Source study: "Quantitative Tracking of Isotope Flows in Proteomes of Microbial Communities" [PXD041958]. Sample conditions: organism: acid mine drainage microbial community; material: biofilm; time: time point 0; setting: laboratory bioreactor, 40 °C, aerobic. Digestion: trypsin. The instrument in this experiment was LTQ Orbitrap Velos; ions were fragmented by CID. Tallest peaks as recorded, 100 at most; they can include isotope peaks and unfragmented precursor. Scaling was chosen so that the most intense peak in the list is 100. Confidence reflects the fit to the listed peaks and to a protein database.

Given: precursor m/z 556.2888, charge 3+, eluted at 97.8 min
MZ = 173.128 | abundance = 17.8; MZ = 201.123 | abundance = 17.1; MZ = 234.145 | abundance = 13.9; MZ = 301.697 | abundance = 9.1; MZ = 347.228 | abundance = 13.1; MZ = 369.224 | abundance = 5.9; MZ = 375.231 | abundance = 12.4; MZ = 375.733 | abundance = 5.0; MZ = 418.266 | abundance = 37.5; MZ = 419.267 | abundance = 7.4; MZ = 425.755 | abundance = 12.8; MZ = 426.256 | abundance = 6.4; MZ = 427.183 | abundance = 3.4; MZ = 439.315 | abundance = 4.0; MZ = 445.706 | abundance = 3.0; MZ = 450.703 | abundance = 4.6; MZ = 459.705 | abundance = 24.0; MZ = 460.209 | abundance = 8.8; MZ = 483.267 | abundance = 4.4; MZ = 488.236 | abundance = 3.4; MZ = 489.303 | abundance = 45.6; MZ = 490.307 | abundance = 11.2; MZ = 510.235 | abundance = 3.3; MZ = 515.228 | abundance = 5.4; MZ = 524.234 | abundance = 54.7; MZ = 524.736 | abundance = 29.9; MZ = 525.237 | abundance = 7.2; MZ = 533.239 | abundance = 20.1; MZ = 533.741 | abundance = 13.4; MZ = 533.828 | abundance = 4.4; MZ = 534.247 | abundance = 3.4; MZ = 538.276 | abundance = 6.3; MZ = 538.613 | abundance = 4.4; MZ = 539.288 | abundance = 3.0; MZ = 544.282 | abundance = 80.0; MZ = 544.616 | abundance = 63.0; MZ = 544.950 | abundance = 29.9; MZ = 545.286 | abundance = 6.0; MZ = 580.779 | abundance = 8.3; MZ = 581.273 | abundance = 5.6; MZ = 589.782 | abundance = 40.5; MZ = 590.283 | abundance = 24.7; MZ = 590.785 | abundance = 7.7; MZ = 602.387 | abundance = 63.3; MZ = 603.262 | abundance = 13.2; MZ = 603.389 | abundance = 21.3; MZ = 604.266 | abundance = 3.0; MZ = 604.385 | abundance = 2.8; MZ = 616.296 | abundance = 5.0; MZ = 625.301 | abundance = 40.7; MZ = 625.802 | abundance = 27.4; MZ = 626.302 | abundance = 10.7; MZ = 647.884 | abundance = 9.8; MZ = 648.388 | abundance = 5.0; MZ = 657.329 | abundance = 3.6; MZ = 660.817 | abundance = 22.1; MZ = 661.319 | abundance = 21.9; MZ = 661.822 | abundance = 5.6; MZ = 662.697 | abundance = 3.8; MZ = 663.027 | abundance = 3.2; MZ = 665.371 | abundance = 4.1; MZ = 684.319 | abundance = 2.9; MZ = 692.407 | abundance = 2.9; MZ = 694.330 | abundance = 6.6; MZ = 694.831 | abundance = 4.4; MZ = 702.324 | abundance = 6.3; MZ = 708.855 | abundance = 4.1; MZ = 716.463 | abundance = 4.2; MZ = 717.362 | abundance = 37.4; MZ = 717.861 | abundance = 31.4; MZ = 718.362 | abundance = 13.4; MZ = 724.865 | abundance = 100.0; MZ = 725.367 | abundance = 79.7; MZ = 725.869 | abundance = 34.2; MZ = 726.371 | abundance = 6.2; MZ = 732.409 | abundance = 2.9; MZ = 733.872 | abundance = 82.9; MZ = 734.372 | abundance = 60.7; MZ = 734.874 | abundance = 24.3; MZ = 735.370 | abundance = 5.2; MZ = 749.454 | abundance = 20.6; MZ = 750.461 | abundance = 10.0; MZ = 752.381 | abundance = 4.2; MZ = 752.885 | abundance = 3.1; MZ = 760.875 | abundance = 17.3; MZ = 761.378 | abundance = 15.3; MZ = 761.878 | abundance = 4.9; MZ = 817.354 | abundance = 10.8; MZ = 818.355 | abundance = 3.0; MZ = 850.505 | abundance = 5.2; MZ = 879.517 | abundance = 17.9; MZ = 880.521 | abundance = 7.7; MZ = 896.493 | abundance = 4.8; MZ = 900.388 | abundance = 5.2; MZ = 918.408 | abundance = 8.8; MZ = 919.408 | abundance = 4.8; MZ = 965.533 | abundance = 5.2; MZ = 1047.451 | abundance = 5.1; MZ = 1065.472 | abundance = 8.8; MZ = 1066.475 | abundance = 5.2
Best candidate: TVTDADVDTFIAALSK
Confidence: 99%
Theoretical neutral mass: 1665.8461 Da | Mass error: -0.9 ppm | Matched intensity: 49% | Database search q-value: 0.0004 | Precursor neutral mass: 1665.845 Da
Ion assignments: 234.145 -> y2+ | 347.228 -> y3+ | 418.266 -> y4+ | 489.303 -> y5+ | 602.387 -> y6+ | 301.697 -> y6++ | 749.454 -> y7+ | 375.231 -> y7++ | 850.505 -> y8+ | 425.755 -> y8++ | 965.533 -> y9+ | 483.267 -> y9++ | 733.872 -> y14++ | 201.123 -> b2+ | 488.236 -> b5+ | 603.262 -> b6+ | 702.324 -> b7+ | 817.354 -> b8+ | 918.408 -> b9+ | 1065.472 -> b10+ | 724.865 -> y14-H2O++ | 684.319 -> b7-H2O+ | 900.388 -> b9-H2O+ | 173.128 -> a2+ | 375.733 -> y7++ M+1 | 419.267 -> y4+ M+1 | 426.256 -> y8++ M+1 | 490.307 -> y5+ M+1 | 603.389 -> y6+ M+1 | 604.266 -> b6+ M+1 | 725.367 -> y14-H2O++ M+1 | 725.869 -> y14-H2O++ M+2 | 726.371 -> y14-H2O++ M+3 | 734.372 -> y14++ M+1 | 734.874 -> y14++ M+2 | 735.370 -> y14++ M+3 | 750.461 -> y7+ M+1 | 818.355 -> b8+ M+1 | 919.408 -> b9+ M+1 | 1066.475 -> b10+ M+1